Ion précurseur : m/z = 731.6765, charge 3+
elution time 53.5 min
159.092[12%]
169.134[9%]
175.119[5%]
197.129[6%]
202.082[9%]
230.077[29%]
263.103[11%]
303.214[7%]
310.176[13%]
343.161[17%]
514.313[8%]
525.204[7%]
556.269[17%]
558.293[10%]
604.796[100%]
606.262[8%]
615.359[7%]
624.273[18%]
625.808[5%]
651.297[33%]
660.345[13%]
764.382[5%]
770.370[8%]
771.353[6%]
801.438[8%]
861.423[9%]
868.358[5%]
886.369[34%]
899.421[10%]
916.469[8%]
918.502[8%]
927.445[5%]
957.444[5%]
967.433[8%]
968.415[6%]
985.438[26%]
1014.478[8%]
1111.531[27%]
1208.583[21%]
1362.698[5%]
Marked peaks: 169.134 = VP-CO internal | 197.129 = VP internal | 202.082 = DN-CO internal | 230.077 = DN internal | 263.103 = b5++ | 310.176 = y2+ | 525.204 = b5+ | 556.269 = y9++ | 558.293 = PPSYI internal | 604.796 = y10++ | 606.262 = b6-H2O+ | 624.273 = b6+ | 651.297 = y5+ | 764.382 = y6+ | 868.358 = b8-H2O+ | 886.369 = b8+ | 927.445 = y7+ | 957.444 = a9+ | 967.433 = b9-H2O+ | 968.415 = b9-NH3+ | 985.438 = b9+ | 1014.478 = y8+ | 1111.531 = y9+ | 1208.583 = y10+
Match: GHDNTVFDVPPSYIPDEYK [0.99]
Mods: none
Elemental formula: C100H141N23O33
Error: +0.7 ppm
Protein: Tyrosinase copper-binding domain-containing protein (PSYICH_LOCUS2862, A0A9P0CNQ5)
Location: 24-42
Species: Psylliodes chrysocephalus
Residues whose order the peaks leave open: G1-T5, F7-D8, P15-E17, Y18-K19

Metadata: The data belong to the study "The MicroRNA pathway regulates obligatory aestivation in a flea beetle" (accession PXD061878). Source species: Psylliodes chrysocephalus. Recorded for this sample: material: whole body, adult females (pool of 4). The peptides come from proteins digested with trypsin. Data were collected with HCD fragmentation on Q Exactive.